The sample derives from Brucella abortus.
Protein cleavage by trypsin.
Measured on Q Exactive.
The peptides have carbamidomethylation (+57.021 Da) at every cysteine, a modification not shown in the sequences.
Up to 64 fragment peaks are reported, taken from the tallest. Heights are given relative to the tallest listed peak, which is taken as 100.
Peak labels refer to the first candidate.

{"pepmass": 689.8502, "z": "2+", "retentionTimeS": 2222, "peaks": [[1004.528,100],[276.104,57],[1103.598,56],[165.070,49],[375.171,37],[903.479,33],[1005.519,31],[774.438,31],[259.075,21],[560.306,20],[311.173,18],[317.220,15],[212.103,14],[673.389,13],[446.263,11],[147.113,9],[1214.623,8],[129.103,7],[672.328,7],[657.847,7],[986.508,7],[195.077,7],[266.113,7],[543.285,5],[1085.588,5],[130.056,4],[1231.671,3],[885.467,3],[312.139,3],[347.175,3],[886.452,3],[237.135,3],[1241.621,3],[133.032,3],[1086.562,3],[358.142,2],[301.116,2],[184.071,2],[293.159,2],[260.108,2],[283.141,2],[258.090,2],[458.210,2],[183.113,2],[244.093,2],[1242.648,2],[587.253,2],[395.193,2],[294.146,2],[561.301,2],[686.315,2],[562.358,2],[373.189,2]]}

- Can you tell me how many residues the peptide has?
  Its length is 12 residues.

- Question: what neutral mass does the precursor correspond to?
  The neutral mass is 1377.686 Da, from (m/z − 1.00728) × 2.

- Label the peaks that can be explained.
  147.113 [y1], 317.220 [y3], 446.263 [y4], 560.306 [y5], 673.389 [y6], 774.438 [y7], 903.479 [y8], 1004.528 [y9], 1103.598 [y10], 276.104 [b2], 375.171 [b3], 129.103 [y1-H2O], 885.467 [y8-H2O], 886.452 [y8-NH3], 1085.588 [y10-H2O], 1086.562 [y10-NH3], 1214.623 [y11-NH3], 212.103 [b2-CH4SO], 258.090 [b2-H2O], 259.075 [b2-NH3], 311.173 [b3-CH4SO], 358.142 [b3-NH3], 458.210 [b4-H2O], 587.253 [b5-H2O], 347.175 [a3], 657.847 [parent-CH4SO^2+], 244.093 [int. NE], 301.116 [int. NEG]

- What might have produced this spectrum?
  M[Oxidation]QVTETLNEGLK
Confidence in the match: near certain, 99%
Runners-up: nothing close

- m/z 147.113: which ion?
  m/z 147.113 = y1; the last residue (K), charge 1+.